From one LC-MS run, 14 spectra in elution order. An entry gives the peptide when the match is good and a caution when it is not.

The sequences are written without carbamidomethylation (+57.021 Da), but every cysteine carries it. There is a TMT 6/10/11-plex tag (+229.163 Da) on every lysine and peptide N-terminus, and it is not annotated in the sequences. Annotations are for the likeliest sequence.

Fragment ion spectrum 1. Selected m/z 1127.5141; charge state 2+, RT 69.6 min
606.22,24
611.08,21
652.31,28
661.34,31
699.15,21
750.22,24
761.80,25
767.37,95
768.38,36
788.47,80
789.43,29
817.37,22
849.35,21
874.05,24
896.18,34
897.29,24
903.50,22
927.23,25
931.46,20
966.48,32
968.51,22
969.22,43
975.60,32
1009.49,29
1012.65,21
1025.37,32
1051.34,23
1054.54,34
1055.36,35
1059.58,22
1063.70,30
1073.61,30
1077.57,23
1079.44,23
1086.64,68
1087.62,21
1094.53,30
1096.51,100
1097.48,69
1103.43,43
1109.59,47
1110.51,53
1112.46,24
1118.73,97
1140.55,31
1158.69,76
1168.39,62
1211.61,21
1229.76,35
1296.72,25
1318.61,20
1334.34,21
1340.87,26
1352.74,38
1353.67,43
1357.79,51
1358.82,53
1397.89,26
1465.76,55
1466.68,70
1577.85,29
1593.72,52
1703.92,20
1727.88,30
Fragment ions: {"y6": 767.37, "y8": 1025.37, "y9": 1096.51, "y12": 1352.74, "y13": 1465.76, "y14": 1593.72, "y18++": 969.22, "b6": 788.47, "b9": 1086.64, "b12": 1357.79, "y9-NH3": 1079.44, "y17-H2O++": 931.46, "b11-NH3": 1211.61, "y6 iso1": 768.38, "b6 iso1": 789.43, "b9 iso1": 1087.62, "y9 iso1": 1097.48, "b12 iso1": 1358.82}
Peptide call: SGTGQQLGQAAEESNCCAR selected as M+1
Estimated probability: 0.95
Also possible: none in contention
Explained intensity: 37% | Bond coverage: 9 of 18 | Order taken from the database: G2-Q5, G8-Q9, S14-R19

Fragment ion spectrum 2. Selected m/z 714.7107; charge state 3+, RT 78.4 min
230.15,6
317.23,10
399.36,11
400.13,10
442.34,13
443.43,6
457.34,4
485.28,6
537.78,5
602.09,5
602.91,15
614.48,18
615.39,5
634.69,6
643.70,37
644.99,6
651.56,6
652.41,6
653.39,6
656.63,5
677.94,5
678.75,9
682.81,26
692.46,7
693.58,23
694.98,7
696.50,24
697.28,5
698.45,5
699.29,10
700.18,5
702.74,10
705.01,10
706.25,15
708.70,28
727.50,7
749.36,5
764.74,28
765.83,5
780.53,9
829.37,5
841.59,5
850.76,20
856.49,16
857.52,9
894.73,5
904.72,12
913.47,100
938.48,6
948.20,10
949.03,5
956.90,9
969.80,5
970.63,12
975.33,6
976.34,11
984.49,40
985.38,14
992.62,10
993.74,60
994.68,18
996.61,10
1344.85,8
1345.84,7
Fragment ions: {"y4": 442.34, "y8++": 399.36, "y14++": 643.70, "y16++": 764.74, "b1": 317.23, "b3": 485.28, "b4": 614.48, "b5": 727.50, "b6": 856.49, "b8": 970.63, "b12": 1344.85, "b16++": 850.76, "b19++": 984.49, "y6-H2O": 651.56, "y8-NH3": 780.53, "y10-NH3": 996.61, "b13-H2O++": 692.46, "b16-H2O++": 841.59, "p-H2O+++": 708.70, "b4 iso1": 615.39, "b6 iso1": 857.52, "b12 iso1": 1345.84}
Peptide call: SPAELEGGSASEGAARPVAR selected as M+1
Estimated probability: 0.99
Also possible: none in contention
Explained intensity: 38% | Bond coverage: 9 of 19 | Order taken from the database: P2-A3, S9-E12, G13-R16, P17-A19

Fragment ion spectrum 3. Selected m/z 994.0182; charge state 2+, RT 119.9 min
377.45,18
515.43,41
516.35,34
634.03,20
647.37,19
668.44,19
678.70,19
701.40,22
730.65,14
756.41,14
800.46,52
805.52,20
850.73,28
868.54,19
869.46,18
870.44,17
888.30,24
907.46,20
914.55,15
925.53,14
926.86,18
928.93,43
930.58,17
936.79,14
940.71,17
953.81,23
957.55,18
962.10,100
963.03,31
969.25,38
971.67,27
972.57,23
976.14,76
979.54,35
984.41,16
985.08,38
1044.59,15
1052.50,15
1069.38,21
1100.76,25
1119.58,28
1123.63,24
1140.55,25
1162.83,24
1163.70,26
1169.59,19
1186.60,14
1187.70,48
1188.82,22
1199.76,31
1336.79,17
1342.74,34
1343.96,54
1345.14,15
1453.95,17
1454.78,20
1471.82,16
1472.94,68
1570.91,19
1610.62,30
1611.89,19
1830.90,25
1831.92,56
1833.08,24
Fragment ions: {"y3": 668.44, "y5": 868.54, "y8": 1186.60, "y10": 1342.74, "y11": 1471.82, "y13++": 850.73, "b3": 515.43, "b5": 701.40, "b6": 800.46, "b13": 1610.62, "y8-NH3": 1169.59, "y11-NH3": 1454.78, "b10-H2O": 1187.70, "p-H2O++": 984.41, "b10-H2O iso1": 1188.82}
Peptide call: GLDEGVSCASLYEK selected as M+1
Estimated probability: 0.99
Also possible: none in contention
Explained intensity: 23% | Bond coverage: 8 of 13 | Order taken from the database: L2-D3, S7-A9, S10-L11, Y12-E13

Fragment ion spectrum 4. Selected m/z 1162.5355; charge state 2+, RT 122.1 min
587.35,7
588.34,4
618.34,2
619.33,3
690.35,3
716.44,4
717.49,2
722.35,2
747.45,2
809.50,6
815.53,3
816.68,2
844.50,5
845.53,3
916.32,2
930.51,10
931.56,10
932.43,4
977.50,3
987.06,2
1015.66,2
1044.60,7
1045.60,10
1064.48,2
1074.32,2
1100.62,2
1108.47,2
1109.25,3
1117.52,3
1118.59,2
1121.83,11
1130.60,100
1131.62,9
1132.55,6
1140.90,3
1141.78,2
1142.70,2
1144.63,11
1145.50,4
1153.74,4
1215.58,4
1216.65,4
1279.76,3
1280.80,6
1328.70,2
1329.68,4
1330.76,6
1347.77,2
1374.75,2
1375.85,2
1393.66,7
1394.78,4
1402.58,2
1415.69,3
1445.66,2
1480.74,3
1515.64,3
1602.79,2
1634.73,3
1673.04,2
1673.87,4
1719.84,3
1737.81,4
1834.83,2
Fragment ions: {"y4": 618.34, "y5": 747.45, "y6": 844.50, "y8": 1044.60, "y11": 1393.66, "b3": 587.35, "b4": 716.44, "b5": 815.53, "b6": 930.51, "b9": 1279.76, "y14-NH3": 1719.84, "b10-H2O": 1374.75, "b3 iso1": 588.34, "b4 iso1": 717.49, "y6 iso1": 845.53, "b10-H2O iso1": 1375.85, "y11 iso1": 1394.78}
Peptide call: ELDEVDM[Oxidation]SDLSPEEQWR selected as M+1
Estimated probability: 0.99
Also possible: none in contention
Explained intensity: 20% | Bond coverage: 8 of 16 | Order taken from the database: E1-D3, M7-D9, L10-S11, E14-R17

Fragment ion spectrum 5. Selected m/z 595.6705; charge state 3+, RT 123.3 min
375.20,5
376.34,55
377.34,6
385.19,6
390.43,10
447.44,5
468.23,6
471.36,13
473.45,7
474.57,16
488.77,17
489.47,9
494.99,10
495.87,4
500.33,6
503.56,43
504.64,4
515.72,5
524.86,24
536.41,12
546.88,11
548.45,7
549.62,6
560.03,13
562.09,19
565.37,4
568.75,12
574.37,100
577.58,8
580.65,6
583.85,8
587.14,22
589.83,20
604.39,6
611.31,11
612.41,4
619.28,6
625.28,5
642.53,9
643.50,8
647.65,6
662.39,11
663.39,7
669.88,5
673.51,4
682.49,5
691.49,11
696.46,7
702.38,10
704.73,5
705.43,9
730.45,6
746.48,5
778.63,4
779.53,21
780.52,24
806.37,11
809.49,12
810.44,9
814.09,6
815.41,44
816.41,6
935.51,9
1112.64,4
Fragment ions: {"y1": 376.34, "y3": 548.45, "y4": 662.39, "y5": 809.49, "y7++": 503.56, "b3": 642.53, "b4": 779.53, "b4++": 390.43, "b6++": 488.77, "b7++": 562.09, "b9++": 647.65, "y1 iso1": 377.34}
Peptide call: LLWHPVM[Oxidation]NGDK selected as M+1
Estimated probability: 0.98
Also possible: none in contention
Explained intensity: 27% | Bond coverage: 7 of 10 | Order taken from the database: L1-W3, P5-V6

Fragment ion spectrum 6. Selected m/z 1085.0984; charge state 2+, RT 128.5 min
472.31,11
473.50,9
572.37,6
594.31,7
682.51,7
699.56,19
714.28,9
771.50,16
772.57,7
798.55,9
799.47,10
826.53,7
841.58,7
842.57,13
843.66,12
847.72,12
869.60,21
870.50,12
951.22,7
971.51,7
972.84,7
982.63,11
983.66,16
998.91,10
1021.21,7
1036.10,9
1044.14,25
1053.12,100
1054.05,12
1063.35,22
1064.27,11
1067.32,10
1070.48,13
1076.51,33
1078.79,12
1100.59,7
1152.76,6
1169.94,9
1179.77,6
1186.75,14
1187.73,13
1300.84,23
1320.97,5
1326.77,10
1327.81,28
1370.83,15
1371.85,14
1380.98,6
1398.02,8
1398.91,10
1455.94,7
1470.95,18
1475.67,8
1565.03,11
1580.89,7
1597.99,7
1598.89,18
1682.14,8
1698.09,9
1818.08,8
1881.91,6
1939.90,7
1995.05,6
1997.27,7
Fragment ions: {"y7": 771.50, "y8": 842.57, "y9": 971.51, "y10": 1100.59, "y11": 1187.73, "y11++": 594.31, "y12": 1300.84, "y13": 1371.85, "y14": 1470.95, "y15": 1598.89, "y16": 1698.09, "b2": 472.31, "b4": 699.56, "b5": 798.55, "b6": 869.60, "b7": 982.63, "b10": 1327.81, "b11": 1398.91, "b12": 1455.94, "b14": 1682.14, "b17": 1995.05, "y15-H2O": 1580.89, "b4-NH3": 682.51, "a6": 841.58, "a11": 1370.83, "p-H2O++": 1076.51, "y7 iso1": 772.57, "b6 iso1": 870.50}
Peptide call: NQVQVALSQ[Deamidated]EAGPETVLR
Estimated probability: 0.70
Also possible: NQVQVALSQEAGPETVLR selected as M+1 0.15

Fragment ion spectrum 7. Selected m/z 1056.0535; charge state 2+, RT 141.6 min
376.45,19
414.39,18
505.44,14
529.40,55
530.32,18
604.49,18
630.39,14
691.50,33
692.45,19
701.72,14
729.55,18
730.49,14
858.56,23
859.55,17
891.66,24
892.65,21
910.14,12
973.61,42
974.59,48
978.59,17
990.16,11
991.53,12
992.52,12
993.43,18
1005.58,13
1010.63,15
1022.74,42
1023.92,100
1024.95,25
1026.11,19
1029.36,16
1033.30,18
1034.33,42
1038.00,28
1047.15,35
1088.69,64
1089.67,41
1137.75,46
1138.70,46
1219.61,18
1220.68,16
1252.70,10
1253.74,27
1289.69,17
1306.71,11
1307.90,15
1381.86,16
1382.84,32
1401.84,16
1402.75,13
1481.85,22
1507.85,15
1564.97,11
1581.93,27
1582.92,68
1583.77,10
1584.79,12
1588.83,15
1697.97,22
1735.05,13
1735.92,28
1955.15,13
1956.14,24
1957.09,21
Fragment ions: {"y1": 376.45, "y2": 505.44, "y3": 604.49, "y4": 691.50, "y6": 891.66, "y7": 1022.74, "y8": 1137.75, "y9": 1252.70, "y10": 1381.86, "y12": 1581.93, "b2": 414.39, "b3": 529.40, "b4": 630.39, "b5": 729.55, "b6": 858.56, "b7": 973.61, "b8": 1088.69, "b9": 1219.61, "b10": 1306.71, "b14": 1735.05, "y7-NH3": 1005.58, "y12-NH3": 1564.97, "b11-H2O": 1401.84, "b3 iso1": 530.32, "y4 iso1": 692.45, "b8 iso1": 1089.67, "b9 iso1": 1220.68, "b11-H2O iso1": 1402.75}
Peptide call: ALDTVEDDMSISVEK selected as M+1
Estimated probability: 0.99
Also possible: none in contention
Explained intensity: 43% | Bond coverage: 13 of 14 | Order taken from the database: A1-L2

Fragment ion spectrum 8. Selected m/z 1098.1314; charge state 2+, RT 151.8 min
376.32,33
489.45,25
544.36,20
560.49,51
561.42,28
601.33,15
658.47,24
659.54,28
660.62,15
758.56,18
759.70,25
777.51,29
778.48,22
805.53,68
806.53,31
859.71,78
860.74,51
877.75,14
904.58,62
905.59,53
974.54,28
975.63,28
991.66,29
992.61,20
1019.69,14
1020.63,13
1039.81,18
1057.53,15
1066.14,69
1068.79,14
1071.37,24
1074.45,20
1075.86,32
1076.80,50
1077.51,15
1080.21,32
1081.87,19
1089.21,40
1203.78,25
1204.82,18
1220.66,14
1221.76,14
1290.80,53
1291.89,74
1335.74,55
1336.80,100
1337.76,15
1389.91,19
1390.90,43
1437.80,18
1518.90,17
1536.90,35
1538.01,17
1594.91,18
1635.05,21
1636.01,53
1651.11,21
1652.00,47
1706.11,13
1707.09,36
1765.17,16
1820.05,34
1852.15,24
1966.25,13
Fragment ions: {"y1": 376.32, "y2": 489.45, "y3": 560.49, "y4": 659.54, "y5": 758.56, "y6": 859.71, "y9": 1204.82, "y10": 1291.89, "y11": 1390.90, "y12": 1538.01, "y13": 1594.91, "y14": 1652.00, "y15": 1765.17, "y16": 1852.15, "b3": 544.36, "b4": 601.33, "b5": 658.47, "b6": 805.53, "b7": 904.58, "b8": 991.66, "b10": 1221.76, "b11": 1336.80, "b12": 1437.80, "b13": 1536.90, "b14": 1636.01, "b15": 1707.09, "b16": 1820.05, "y14-NH3": 1635.05, "b10-H2O": 1203.78, "b13-H2O": 1518.90, "a6": 777.51, "b8-NH3 or y7": 974.54, "p-H2O++": 1089.21, "y4 iso1": 660.62, "b6 iso1": 806.53, "y6 iso1": 860.74, "b8 iso1": 992.61, "b11 iso1": 1337.76}
Peptide call: NSLGGFVSTQ[Deamidated]DTVVALK
Estimated probability: 0.55
Also possible: NSLGGFVSTQDTVVALK selected as M+1 0.35

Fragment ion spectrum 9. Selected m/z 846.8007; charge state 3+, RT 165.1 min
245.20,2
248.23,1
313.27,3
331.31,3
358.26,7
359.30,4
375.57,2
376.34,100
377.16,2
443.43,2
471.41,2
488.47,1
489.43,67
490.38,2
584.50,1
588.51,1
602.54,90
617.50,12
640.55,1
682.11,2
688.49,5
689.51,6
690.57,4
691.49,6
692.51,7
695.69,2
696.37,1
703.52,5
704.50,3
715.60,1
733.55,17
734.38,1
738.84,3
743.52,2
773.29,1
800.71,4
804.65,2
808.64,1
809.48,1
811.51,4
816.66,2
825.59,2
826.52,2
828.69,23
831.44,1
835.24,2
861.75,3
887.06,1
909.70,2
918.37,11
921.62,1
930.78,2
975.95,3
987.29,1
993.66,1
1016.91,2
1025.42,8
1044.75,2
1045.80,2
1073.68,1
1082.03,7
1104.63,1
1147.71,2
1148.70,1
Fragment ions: {"y1": 376.34, "y2": 489.43, "y4": 703.52, "y6": 930.78, "y7": 1044.75, "b11++": 804.65, "b12++": 861.75, "b13++": 918.37, "y1-H2O": 358.26, "y2-H2O": 471.41, "y1 iso1": 377.16, "y2 iso1": 490.38, "y4 iso1": 704.50}
Peptide call: LHDLM[Oxidation]YFNTLNNIDVIK selected as M+1
Estimated probability: 0.80
Also possible: LHDLM[Oxidation]YFN[Deamidated]TLNNIDVIK 0.10; LHDLM[Oxidation]YFNTLN[Deamidated]NIDVIK 0.05

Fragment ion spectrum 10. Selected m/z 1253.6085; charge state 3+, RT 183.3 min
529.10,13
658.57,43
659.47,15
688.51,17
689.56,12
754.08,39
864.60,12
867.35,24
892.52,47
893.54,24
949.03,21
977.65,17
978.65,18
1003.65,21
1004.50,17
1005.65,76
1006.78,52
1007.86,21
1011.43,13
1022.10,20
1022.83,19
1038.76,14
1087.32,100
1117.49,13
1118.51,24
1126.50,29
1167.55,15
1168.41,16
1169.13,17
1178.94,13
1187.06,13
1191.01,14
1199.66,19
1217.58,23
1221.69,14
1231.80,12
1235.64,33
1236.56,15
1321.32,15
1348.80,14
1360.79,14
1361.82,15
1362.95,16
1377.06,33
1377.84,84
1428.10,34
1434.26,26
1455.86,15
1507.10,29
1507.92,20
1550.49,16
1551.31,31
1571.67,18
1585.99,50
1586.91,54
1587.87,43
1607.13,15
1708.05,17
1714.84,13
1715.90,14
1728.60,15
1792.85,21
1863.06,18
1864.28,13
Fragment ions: {"y6": 688.51, "y9": 1003.65, "y10": 1118.51, "y12": 1360.79, "y14": 1585.99, "y15": 1714.84, "y23++": 1377.06, "y26++": 1550.49, "b4": 658.57, "b6": 892.52, "b7": 1005.65, "b11++": 754.08, "b13++": 867.35, "b15++": 1022.10, "b21++": 1377.84, "a6": 864.60, "a7": 977.65, "y19++ or b17-H2O++": 1126.50, "b4 iso1": 659.47, "b6 iso1": 893.54, "y9 iso1": 1004.50, "b7 iso1": 1006.78, "y12 iso1": 1361.82, "y15 iso1": 1715.90}
Peptide call: DIAEPHIPCLMPEYFEPQIEDVSEAALEER selected as M+2
Estimated probability: 0.75
Also possible: DIAEPHIPCLMPEYFEPQ[Deamidated]IEDVSEAALEER selected as M+1 0.15

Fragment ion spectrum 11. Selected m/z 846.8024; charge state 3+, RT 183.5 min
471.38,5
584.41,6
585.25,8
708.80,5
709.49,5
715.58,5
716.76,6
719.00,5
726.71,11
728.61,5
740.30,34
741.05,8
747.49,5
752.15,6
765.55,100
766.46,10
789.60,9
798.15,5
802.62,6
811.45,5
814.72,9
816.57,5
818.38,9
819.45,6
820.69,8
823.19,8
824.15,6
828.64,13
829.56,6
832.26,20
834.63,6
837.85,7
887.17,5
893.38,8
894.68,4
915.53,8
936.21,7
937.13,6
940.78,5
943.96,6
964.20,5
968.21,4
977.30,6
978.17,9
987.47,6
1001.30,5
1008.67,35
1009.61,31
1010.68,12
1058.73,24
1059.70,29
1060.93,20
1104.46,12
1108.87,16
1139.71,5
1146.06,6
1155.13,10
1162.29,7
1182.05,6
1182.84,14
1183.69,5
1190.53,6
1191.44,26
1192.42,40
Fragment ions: {"y4": 584.41, "y6": 814.72, "y13++": 936.21, "b7": 1008.67, "b9++": 740.30, "b13++": 977.30, "y8 or b14++": 1058.73}
Peptide call: TSFTVQDLKPFTEYVFR selected as M+2
Estimated probability: 0.98
Also possible: none in contention
Explained intensity: 16% | Bond coverage: 5 of 16 | Order taken from the database: T1-T4, V5-D7, L8-K9, P10-F11, T12-E13, Y14-R17

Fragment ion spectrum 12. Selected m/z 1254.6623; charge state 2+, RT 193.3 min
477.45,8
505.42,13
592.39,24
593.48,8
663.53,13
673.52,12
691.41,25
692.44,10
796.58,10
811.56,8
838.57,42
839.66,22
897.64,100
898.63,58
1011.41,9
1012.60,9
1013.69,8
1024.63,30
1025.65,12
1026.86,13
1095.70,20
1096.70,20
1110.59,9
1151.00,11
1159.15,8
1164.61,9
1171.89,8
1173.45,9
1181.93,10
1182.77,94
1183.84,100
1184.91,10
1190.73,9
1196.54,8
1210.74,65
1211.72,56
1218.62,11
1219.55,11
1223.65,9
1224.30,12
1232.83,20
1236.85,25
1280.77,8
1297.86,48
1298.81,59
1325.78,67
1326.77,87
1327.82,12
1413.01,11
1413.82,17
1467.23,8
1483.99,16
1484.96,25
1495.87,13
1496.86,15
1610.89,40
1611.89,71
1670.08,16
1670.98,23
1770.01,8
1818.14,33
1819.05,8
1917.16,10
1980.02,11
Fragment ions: {"y7": 796.58, "y8": 897.64, "y9": 1012.60, "y11": 1182.77, "y12": 1297.86, "y14": 1483.99, "y15": 1670.08, "b3": 505.42, "b4": 592.39, "b5": 691.41, "b6": 838.57, "b7": 1024.63, "b8": 1095.70, "b9": 1210.74, "b10": 1325.78, "b12": 1495.87, "b13": 1610.89, "y12-NH3": 1280.77, "b5-H2O": 673.52, "a3": 477.45, "a5": 663.53, "b4 iso1": 593.48, "b5 iso1": 692.44, "b6 iso1": 839.66, "y8 iso1": 898.63, "y9 iso1": 1013.69, "b7 iso1": 1025.65, "b9 iso1": 1211.72}
Peptide call: AGFSVFWADDGLDTGPILLQR selected as M+1
Estimated probability: 0.99
Also possible: none in contention
Explained intensity: 54% | Bond coverage: 11 of 20 | Order taken from the database: A1-F3, G11-L12, G15-R21

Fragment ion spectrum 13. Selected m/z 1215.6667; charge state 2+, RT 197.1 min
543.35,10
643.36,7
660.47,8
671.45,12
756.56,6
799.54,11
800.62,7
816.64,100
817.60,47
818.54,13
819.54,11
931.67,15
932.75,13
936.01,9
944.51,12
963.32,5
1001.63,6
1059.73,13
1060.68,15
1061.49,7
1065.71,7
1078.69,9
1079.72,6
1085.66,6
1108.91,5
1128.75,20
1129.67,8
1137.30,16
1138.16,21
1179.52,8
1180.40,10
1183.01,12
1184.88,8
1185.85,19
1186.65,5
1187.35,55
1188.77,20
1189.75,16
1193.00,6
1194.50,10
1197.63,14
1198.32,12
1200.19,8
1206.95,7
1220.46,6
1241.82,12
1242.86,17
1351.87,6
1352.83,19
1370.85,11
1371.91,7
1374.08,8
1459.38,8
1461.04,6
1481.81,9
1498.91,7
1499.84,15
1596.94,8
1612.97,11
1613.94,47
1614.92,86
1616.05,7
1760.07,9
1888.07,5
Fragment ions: {"y7": 1079.72, "y8": 1242.86, "y10": 1499.84, "y11": 1612.97, "y12": 1760.07, "y13": 1888.07, "y13++": 944.51, "y15++": 1065.71, "b3": 543.35, "b4": 671.45, "b5": 818.54, "b6": 931.67, "b7": 1059.73, "b8": 1188.77, "b9": 1351.87, "b10": 1498.91, "b11": 1613.94, "b15++": 1128.75, "y5-H2O": 799.54, "b11-NH3": 1596.94, "b10-NH3 or y10-H2O": 1481.81, "p-H2O++": 1206.95, "b8 iso1": 1189.75}
Peptide call: ALEQFLQEYFDGN[Deamidated]LKR
Estimated probability: 0.60
Also possible: ALEQFLQEYFDGNLKR selected as M+1 0.15; ALEQFLQ[Deamidated]EYFDGNLKR 0.10

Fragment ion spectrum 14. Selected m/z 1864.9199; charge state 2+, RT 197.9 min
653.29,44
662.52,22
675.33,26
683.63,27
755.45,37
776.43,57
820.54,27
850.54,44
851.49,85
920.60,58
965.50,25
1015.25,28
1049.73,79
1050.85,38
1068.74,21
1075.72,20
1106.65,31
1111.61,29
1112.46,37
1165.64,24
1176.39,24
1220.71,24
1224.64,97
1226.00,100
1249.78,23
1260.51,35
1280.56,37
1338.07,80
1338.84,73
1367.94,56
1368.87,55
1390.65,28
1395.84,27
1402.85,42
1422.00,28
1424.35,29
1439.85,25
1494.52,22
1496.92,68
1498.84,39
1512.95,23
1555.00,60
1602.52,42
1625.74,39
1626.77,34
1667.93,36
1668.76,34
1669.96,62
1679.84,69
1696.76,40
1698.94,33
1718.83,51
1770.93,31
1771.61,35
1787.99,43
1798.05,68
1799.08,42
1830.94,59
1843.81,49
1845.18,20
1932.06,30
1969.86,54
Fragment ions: {"y6": 920.60, "y7": 1049.73, "y9": 1220.71, "y10": 1367.94, "y11": 1496.92, "y12": 1625.74, "y13": 1696.76, "b6": 850.54, "b8": 1111.61, "b9": 1224.64, "b10": 1338.07, "b13": 1667.93, "b11-NH3": 1422.00, "y7 iso1": 1050.85, "y10 iso1": 1368.87, "y12 iso1": 1626.77, "b13 iso1": 1668.76}
Peptide call: SGTIFDNFLITNDEAYAEEFGNETWGVTK selected as M+2
Estimated probability: 0.95
Also possible: none in contention
Explained intensity: 32% | Bond coverage: 12 of 28 | Order taken from the database: S1-D6, N7-F8, T11-D13, E14-Y16, G21-N22, T24-K29

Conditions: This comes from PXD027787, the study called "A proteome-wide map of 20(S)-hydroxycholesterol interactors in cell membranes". Sample organism: Mus musculus. A biotinylated, photoreactive chemoproteomics probe mimicking the osteogenic oxysterol 20(S)-hydroxycholesterol was used to map its protein interactors in membranes of living mouse fibroblasts. Probe pulldowns with competition by 20(S)-hydroxycholesterol and related sterols were quantified by TMT multiplexing or label-free analysis. Experimental condition: strain: NIH3T3; material: cell lysate; extract: biotinylated 20(S)-hydroxycholesterol probe pulldown; method: TMT10plex labelling, real-time search. Digestion: trypsin. How were the ions fragmented? By CID. Fragments were measured at unit resolution, so match them within 0.5 m/z.